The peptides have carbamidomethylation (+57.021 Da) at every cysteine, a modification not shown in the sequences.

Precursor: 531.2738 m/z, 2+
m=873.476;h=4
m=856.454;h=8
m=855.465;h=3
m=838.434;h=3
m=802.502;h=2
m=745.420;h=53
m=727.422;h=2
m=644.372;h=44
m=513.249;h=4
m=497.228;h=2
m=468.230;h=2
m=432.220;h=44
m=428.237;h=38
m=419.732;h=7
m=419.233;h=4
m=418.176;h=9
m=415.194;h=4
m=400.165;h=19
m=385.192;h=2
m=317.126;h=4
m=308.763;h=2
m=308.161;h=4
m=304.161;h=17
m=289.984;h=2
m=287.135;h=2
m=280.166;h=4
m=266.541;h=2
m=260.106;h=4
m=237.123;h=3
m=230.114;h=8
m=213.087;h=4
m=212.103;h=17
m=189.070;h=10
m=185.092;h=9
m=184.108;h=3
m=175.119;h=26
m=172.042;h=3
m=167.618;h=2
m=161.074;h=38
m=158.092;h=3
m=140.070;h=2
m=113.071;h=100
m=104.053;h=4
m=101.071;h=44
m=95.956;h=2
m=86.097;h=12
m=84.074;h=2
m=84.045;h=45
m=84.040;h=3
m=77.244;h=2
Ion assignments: 175.119 is y1 +R, 304.161 is y2 +E, 432.220 is y3 +Q, 644.372 is y5 +IV, 745.420 is y6 +T, 873.476 is y7 +Q, 189.070 is b2 +GM, 317.126 is b3 +Q, 418.176 is b4 +T, 158.092 is y1-NH3, 287.135 is y2-NH3, 415.194 is y3-NH3, 855.465 is y7-H2O, 856.454 is y7-NH3, 428.237 is y7-H2O++, 400.165 is b4-H2O, 513.249 is b5-H2O, 161.074 is a2, 212.103 is internal QT-H2O, 230.114 is internal QT, 260.106 is internal MQ, 84.045 is imm. E-H2O, 86.097 is imm. L/I, 101.071 is imm. Q, 104.053 is imm. M
Suggested sequence: GMQTIVQER
Match confidence: confident, 99%
PTMs: none | Chemical formula: C43H76N14O15S | Mass error: -0.5 ppm | Matched intensity: 73% | From protein: Arginase (rocF, A0AAE7TRY7) | Taxon: Helicobacter pylori | Measured neutral mass: 1060.533 Da

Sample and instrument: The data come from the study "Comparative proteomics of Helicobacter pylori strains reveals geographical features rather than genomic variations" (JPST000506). Recorded for this sample: organism: Helicobacter pylori. Proteins were proteolysed with trypsin.